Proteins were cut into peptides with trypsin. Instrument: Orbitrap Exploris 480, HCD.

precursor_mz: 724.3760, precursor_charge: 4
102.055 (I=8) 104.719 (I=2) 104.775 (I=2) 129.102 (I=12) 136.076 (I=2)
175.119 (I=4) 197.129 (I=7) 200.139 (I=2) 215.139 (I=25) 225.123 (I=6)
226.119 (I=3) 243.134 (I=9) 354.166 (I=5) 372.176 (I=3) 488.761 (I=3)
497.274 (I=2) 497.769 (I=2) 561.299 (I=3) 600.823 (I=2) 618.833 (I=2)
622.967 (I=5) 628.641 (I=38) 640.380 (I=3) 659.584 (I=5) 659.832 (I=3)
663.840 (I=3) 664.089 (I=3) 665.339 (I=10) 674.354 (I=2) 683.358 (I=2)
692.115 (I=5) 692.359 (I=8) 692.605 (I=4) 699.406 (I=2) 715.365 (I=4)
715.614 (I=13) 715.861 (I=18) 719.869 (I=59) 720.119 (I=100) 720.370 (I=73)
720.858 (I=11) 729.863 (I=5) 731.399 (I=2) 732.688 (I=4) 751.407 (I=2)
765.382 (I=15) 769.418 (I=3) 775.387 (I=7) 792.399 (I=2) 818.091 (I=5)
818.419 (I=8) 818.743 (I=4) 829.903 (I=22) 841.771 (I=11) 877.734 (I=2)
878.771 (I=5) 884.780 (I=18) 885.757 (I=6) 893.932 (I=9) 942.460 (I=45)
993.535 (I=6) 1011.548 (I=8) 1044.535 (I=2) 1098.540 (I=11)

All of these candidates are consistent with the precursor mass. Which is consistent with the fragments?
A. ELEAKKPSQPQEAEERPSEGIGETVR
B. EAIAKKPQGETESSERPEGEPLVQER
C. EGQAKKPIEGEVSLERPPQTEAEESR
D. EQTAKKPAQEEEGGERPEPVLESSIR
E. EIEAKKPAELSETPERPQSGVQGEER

ELEAKKPSQPQEAEERPSEGIGETVR, option A.

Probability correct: 90%
Ion assignments: precursor-17^4 720.119; precursor-17^4 13C 720.370; precursor-18^4 719.869; y17^2 942.460; y17^3 628.641; a2 215.139; y15^2 829.903; y24^3 884.780; y14^2 765.382; y13-18^2 720.858; y23^3 841.771; y20^2 1098.540; y12^2 665.339; y16^2 893.932; b2 243.134; b9 1011.548; a1 102.055; y22^3 13C 818.419; y21^3 775.387; b2-18 225.123; b9-18 993.535; y13^2 729.863; b3-18 354.166; y22^3 818.091; y1 175.119; y20^3 732.688; y24^4 13C 664.089; int. QP 226.119; y24^4 663.840; b3 372.176; y5 561.299; y11^2 600.823; int. AK 200.139; b12^2 683.358; b9-18^2 497.274; b9-17^2 497.769; b6 699.406; y10 1044.535; y7 731.399; b12-18^2 674.354; b11^2 618.833